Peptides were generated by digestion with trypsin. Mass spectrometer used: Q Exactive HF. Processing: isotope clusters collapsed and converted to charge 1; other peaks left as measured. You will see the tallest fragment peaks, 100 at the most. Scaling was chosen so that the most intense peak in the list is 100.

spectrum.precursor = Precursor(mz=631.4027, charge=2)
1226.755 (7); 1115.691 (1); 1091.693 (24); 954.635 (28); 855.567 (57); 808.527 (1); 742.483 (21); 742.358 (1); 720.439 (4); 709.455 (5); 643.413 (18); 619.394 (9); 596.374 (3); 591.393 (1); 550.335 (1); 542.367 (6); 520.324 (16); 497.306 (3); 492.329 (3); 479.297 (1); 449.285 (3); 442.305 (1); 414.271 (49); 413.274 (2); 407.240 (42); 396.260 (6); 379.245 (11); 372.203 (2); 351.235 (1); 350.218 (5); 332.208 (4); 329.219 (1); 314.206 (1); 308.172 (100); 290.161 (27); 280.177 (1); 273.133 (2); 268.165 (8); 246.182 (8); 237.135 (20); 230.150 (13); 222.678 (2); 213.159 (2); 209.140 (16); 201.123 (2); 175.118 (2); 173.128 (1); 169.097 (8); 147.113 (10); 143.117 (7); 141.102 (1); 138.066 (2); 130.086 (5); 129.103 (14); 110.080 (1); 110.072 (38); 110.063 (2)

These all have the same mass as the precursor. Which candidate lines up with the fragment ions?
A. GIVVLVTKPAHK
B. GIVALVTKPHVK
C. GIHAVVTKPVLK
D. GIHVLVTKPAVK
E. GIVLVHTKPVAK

D = GIHVLVTKPAVK. Compare the matched b and y ions: 3 for A, 4 for B, 6 for C, 15 for D and 8 for E.

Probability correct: 0.99
Peaks accounted for:
- imm H, 110.07
- y1-H2O, 129.10
- y1-NH3, 130.09
- int PA-CO, 141.10
- a2, 143.12
- y1, 147.11
- int PA, 169.10
- int VT-CO, 173.13
- int VT, 201.12
- int HV-CO, 209.14
- int VL, 213.16
- int TK, 230.15
- int HV, 237.14
- y2, 246.18
- int PAV, 268.17
- a3, 280.18
- b3-H2O, 290.16
- b3, 308.17
- int LVT, 314.21
- int VTK, 329.22
- int IHV, 350.22
- a4, 379.25
- y4-H2O, 396.26
- b4, 407.24
- int VLVT, 413.27
- y4, 414.27
- int LVTK, 442.31
- int HVLV, 449.29
- a5, 492.33
- b5, 520.32
- y5, 542.37
- a6, 591.39
- b6, 619.39
- y6, 643.41
- b7, 720.44
- y7, 742.48
- y8, 855.57
- y9, 954.64
- y10, 1091.69
- b11, 1115.69